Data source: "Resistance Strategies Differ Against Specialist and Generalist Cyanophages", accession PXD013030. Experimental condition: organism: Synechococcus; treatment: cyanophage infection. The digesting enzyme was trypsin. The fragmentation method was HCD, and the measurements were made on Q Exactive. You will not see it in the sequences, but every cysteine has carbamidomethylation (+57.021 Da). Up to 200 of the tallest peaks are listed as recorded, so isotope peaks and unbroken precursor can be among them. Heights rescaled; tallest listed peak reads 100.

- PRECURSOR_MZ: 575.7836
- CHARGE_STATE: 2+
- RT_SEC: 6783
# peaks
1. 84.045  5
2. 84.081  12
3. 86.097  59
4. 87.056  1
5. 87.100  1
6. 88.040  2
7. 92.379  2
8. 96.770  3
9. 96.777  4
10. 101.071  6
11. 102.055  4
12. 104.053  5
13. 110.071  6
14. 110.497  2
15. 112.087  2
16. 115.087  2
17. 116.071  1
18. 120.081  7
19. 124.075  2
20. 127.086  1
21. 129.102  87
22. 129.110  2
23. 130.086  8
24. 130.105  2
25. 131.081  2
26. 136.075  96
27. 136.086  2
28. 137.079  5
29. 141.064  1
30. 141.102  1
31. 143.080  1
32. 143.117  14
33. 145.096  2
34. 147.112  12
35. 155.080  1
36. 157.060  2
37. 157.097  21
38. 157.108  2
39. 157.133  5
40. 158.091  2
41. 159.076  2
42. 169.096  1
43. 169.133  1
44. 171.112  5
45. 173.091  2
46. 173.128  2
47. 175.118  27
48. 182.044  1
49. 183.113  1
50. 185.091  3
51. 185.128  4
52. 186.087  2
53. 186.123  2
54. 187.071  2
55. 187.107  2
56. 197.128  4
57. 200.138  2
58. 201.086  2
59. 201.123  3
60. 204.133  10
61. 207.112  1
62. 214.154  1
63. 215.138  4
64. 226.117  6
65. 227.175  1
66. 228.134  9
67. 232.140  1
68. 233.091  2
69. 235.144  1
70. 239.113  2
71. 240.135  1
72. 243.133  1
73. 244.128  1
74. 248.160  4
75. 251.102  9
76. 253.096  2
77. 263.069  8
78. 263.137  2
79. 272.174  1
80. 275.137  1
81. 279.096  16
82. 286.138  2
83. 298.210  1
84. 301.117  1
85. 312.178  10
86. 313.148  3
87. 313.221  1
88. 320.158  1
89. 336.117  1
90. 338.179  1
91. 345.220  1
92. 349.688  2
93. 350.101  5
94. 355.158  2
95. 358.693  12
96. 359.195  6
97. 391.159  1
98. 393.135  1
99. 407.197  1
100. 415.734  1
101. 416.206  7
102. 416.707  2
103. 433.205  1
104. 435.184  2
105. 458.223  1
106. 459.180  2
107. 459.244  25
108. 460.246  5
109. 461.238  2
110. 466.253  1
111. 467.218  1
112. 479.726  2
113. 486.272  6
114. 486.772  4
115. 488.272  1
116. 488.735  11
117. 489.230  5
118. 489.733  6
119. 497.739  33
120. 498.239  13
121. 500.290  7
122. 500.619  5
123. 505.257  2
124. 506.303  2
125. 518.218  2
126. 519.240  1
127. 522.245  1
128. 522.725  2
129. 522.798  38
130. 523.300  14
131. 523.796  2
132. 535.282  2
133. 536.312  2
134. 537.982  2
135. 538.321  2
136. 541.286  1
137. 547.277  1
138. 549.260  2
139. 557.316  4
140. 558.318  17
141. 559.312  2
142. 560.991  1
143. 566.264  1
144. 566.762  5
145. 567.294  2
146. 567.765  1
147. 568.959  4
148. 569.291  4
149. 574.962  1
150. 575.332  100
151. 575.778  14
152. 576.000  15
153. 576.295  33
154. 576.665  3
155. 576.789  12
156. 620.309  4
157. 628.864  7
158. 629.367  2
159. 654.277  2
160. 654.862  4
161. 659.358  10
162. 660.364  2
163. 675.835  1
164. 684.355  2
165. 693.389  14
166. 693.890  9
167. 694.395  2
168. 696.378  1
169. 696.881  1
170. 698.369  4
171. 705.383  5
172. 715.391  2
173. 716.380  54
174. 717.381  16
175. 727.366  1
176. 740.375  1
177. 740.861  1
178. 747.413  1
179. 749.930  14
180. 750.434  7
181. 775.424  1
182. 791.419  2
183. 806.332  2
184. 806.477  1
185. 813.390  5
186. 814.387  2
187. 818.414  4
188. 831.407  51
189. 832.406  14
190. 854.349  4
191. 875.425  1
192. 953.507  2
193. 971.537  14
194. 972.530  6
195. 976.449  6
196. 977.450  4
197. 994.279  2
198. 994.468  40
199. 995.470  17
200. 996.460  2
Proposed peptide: GVYDGTVFHR (99%)
Molecular formula: C52H75N15O15; Theoretical neutral mass: 1149.5567 Da; Explained intensity: 48%; Backbone bonds with an ion: 9 of 9
Peaks accounted for: immonium D = 88.040; immonium H = 110.071; immonium R-NH3 = 112.087; immonium F = 120.081; a2 = 129.102; a2 M+1 = 130.105; internal GT-CO = 131.081; immonium Y = 136.075; immonium Y M+1 = 137.079; internal GT-H2O = 141.064; b2 = 157.097; y1-H2O = 157.108; y1-NH3 = 158.091; internal GT = 159.076; internal TV-CO = 173.128; y1 = 175.118; internal TV-H2O = 183.113; internal TV = 201.123; internal VY-CO = 235.144; internal YD-CO = 251.102; internal VY = 263.137; internal YD = 279.096; y2 = 312.178; b3 = 320.158; internal YDG = 336.117; y6-H2O^2 = 349.688; y6^2 = 358.693; y6^2 M+1 = 359.195; y7^2 = 416.206; y7^2 M+1 = 416.707; b4 = 435.184; y3 = 459.244; y3 M+1 = 460.246; b9-H2O^2 = 479.726; y8-NH3^2 = 489.230; y8-NH3^2 M+1 = 489.733; y8^2 = 497.739; y8^2 M+1 = 498.239; y4-NH3 = 541.286; y9^2 = 547.277; y4 = 558.318; y5 = 659.358; y5 M+1 = 660.364; y6-H2O = 698.369; y6 = 716.380; y6 M+1 = 717.381; y7-H2O = 813.390; y7-H2O M+1 = 814.387; y7 = 831.407; y7 M+1 = 832.406; b9 = 976.449; b9 M+1 = 977.450; y8 = 994.468; y8 M+1 = 995.470